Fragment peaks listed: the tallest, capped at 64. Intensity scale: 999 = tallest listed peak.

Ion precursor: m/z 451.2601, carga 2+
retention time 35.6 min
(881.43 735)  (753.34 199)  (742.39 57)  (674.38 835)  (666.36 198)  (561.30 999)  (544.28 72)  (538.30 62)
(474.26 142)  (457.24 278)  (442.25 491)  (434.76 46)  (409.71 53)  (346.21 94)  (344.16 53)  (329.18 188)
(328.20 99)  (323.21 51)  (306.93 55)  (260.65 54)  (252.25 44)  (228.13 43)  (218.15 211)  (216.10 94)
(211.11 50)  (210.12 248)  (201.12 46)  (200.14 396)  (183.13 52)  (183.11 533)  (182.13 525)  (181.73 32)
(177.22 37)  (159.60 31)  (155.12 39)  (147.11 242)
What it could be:
1. QVLSQQAK (99%)
Modified residues: none
Formula: C38H68N12O13
Intensity explained: 66%
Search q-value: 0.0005
Taxon: Bdellovibrio bacteriovorus
Observed mass: 900.506 Da
Order not fixed by the main ion series: Q1-V2
Marked peaks: 147.11 is y1+ +K | 218.15 is y2+ +A | 346.21 is y3+ +Q | 474.26 is y4+ +Q | 561.30 is y5+ +S | 674.38 is y6+ +L | 228.13 is b2+ +QV | 201.12 is y2-NH3+ | 328.20 is y3-H2O+ | 329.18 is y3-NH3+ | 457.24 is y4-NH3+ | 544.28 is y5-NH3+ | 210.12 is b2-H2O+ | 211.11 is b2-NH3+ | 323.21 is b3-H2O+ | 538.30 is b5-H2O+ | 666.36 is b6-H2O+ | 200.14 is a2+ | 442.25 is prec-H2O++ | 216.10 is int SQ | 344.16 is int SQQ

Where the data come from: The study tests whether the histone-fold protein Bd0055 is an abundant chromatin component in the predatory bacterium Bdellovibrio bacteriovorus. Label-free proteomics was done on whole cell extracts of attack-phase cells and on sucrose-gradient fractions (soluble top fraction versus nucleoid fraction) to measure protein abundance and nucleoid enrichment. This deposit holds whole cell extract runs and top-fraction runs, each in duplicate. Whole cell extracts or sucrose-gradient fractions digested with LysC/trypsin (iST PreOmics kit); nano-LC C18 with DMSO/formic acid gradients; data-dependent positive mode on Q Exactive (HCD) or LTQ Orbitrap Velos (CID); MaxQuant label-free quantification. Recorded for this sample: organism: Bdellovibrio bacteriovorus; material: cells; extract: whole cell extract; method: Q Exactive, HCD, 120 min gradient. For digestion, trypsin was used. The method of fragmentation was HCD.